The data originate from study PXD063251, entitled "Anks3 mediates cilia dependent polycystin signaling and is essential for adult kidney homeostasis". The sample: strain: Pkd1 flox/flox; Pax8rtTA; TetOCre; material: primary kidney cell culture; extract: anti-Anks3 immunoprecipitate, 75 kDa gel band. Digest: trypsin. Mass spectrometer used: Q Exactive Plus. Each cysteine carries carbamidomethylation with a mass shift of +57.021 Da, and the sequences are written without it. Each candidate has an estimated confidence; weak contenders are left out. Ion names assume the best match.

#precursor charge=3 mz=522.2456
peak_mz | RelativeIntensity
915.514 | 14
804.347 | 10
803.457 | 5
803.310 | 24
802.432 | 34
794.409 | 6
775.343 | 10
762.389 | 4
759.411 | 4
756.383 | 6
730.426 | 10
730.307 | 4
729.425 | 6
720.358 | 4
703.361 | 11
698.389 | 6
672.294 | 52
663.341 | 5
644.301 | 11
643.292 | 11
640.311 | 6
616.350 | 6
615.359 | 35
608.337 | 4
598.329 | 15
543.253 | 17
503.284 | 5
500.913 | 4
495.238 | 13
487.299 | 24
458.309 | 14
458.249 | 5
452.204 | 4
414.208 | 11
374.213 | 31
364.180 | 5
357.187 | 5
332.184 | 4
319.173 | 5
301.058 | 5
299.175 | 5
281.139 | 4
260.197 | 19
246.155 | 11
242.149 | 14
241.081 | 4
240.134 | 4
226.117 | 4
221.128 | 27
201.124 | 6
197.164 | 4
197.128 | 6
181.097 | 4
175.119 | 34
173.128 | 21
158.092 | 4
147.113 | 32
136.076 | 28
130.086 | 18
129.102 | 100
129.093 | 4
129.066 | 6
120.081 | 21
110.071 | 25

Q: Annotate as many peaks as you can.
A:
| m/z | ion |
|---|---|
| 175.119 | y1 +R |
| 246.155 | y2 +A |
| 374.213 | y3 +Q |
| 487.299 | y4 +L |
| 615.359 | y5 +Q |
| 762.389 | y6 +M[Oxidation] |
| 414.208 | b3 +RQE |
| 543.253 | b4 +E |
| 672.294 | b5 +E |
| 158.092 | y1-NH3 |
| 357.187 | y3-NH3 |
| 598.329 | y5-NH3 |
| 698.389 | y6-CH4SO |
| 644.301 | a5 |
| 500.913 | prec-CH4SO+++ |

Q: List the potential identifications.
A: RQEEEMM[Oxidation]QLQAR
Match probability: 0.90
Competing matches: RQEEEM[Oxidation]MQLQAR (0.10)
Further peaks fit a co-eluting peptide: KIVAELQDK/2 at m/z 522.31, with y1 147.113, y4 503.284, y6 703.361, y7 802.432, y8 915.514